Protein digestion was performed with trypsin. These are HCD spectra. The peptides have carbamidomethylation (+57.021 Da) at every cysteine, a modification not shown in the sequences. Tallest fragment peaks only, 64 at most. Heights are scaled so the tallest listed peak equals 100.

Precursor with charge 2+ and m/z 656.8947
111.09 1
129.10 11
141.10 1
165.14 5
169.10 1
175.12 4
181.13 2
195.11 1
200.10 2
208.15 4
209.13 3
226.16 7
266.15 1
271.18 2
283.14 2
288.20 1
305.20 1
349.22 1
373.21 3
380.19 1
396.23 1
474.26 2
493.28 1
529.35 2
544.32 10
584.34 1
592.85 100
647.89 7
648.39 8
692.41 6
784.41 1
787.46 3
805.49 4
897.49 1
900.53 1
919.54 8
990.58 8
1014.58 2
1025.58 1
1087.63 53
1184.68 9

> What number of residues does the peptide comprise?
Length: 11 residues.

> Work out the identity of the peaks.
175.12 y1
288.20 y2
692.41 y5
805.49 y6
919.54 y7
990.58 y8
1087.63 y9
544.32 y9(2+)
1184.68 y10
592.85 y10(2+)
226.16 b2
1025.58 b9
271.18 y2-NH3
584.34 y10-NH3(2+)
208.15 b2-H2O
209.13 b2-NH3
305.20 b3-H2O
647.89 parent-H2O(2+)
648.39 parent-NH3(2+)
141.10 int PA-CO
169.10 int PA
195.11 int PP
266.15 int PPA
283.14 int PAN
380.19 int PPAN
396.23 int PANL
493.28 int PPANL

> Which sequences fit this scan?
KPPANLYQIIR (prob. 99%)

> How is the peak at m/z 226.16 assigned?
The peak at m/z 226.16 comes from b2, that is, the first 2 residues (KP), charge 1+.